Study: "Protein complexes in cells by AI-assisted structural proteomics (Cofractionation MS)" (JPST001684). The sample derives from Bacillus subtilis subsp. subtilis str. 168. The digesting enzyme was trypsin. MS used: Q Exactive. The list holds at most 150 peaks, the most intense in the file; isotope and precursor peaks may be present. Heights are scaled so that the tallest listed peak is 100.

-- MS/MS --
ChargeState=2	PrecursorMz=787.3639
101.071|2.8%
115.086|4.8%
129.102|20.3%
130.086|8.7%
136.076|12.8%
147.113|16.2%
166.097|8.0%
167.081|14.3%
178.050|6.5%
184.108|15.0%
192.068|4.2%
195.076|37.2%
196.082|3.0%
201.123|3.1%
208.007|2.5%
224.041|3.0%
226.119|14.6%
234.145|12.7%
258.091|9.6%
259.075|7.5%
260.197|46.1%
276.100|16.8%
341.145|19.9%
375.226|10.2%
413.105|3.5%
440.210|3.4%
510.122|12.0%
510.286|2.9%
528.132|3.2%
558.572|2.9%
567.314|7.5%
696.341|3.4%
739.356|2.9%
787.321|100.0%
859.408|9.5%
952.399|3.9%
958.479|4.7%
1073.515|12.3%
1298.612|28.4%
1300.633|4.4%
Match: QM(ox)PQDVYEGYLSK [secure, 99%]
Elemental formula: C69H104N16O24S
Error: +0.2 ppm
Explained intensity: 40%
Observed mass: 1572.713 Da
Marked peaks: 101.07 -> a1; 129.10 -> y1-18; 130.09 -> y1-17; 136.08 -> imm Y; 147.11 -> y1; 234.15 -> y2; 258.09 -> b2-18; 259.08 -> b2-17; 276.10 -> b2; 341.15 -> int. PQD; 440.21 -> int. PQDV; 510.29 -> y4; 567.31 -> y5; 696.34 -> y6; 859.41 -> y7; 958.48 -> y8; 1073.52 -> y9; 1298.61 -> y11